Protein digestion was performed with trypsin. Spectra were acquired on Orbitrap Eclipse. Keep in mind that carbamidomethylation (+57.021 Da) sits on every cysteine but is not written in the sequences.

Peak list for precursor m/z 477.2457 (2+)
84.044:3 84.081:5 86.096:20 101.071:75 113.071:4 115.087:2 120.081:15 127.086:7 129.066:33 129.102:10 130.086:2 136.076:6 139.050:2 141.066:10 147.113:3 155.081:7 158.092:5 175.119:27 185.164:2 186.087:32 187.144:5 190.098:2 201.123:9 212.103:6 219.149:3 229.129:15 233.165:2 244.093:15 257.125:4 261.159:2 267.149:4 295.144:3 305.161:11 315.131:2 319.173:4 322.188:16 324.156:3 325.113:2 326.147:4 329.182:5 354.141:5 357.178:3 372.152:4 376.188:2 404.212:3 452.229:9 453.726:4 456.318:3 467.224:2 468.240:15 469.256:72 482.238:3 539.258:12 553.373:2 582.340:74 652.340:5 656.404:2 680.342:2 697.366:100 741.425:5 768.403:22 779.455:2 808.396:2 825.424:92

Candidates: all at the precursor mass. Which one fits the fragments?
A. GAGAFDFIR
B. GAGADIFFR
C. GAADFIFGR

Option B: GAGADIFFR.

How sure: confident, 99%
Peak annotations:
- 697.366: y5
- 825.424: y7
- 101.071: a2
- 582.340: y4
- 469.256: y3
- 129.066: b2
- 186.087: b3
- 175.119: y1
- 768.403: y6
- 86.096: imm(L/I)
- 322.188: y2
- 244.093: int GAD
- 468.240: p-18^2
- 229.129: a4
- 120.081: imm(F)
- 305.161: y2-17
- 452.229: y3-17
- 354.141: b5-18
- 158.092: a3
- 257.125: b4
- 267.149: int FF-28
- 372.152: b5
- 357.178: int GADI
- 295.144: int FF
- 404.212: y7-18^2
- 376.188: int DIF
- 680.342: y5-17
- 808.396: y7-17
- 315.131: int AGAD
- 261.159: int IF
- 467.224: b6-18
- 233.165: int IF-28
Probably co-isolated: TLKLPPELGYGSR [z=3] - y3 319.173, b4 456.318, y4 482.238, y5 539.258, b5 553.373, y6 652.340